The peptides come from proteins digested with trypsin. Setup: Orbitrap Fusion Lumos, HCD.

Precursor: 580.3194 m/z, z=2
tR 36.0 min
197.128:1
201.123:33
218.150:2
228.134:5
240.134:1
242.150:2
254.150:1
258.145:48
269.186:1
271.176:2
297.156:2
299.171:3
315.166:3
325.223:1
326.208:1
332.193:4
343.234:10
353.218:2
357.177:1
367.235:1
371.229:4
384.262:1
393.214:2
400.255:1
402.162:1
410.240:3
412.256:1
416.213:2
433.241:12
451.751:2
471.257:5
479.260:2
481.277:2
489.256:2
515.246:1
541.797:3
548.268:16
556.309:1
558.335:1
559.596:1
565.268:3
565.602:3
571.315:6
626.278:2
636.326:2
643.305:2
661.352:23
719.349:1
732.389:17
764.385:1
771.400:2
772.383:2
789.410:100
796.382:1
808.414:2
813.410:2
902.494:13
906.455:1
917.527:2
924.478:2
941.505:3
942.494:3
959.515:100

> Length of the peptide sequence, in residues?
A total of 12 residues.

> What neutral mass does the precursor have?
M = (m/z − 1.00728) × 2 = 1158.624 Da.

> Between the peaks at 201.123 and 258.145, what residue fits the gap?
Gap: 57.022 | Match: glycine (G) | Residue mass: 57.021

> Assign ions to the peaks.
218.150,y2
332.193,y3
433.241,y4
548.268,y5
661.352,y6
732.389,y7
789.410,y8
902.494,y9
451.751,y9^2
959.515,y10
201.123,b2
258.145,b3
371.229,b4
942.494,b10
315.166,y3-NH3
416.213,y4-NH3
771.400,y8-H2O
772.383,y8-NH3
941.505,y10-H2O
471.257,y10-H2O^2
240.134,b3-H2O
353.218,b4-H2O
410.240,b5-H2O
481.277,b6-H2O
924.478,b10-H2O
343.234,a4
571.315,p-H2O^2
228.134,internal GLG
242.150,internal LGA
299.171,internal GLGA
357.177,internal GALD
402.162,internal DTNA

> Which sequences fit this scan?
SIGLGALDTNAK
Match confidence: 99%
Not ruled out: none in contention

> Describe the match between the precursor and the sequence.
We calculate m/z 580.3195, so the error is -0.2 ppm.

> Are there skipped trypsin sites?
No.

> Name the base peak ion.
The peak at m/z 789.410 is assigned to y8, which represents the last 8 residues (GALDTNAK), charge 1+.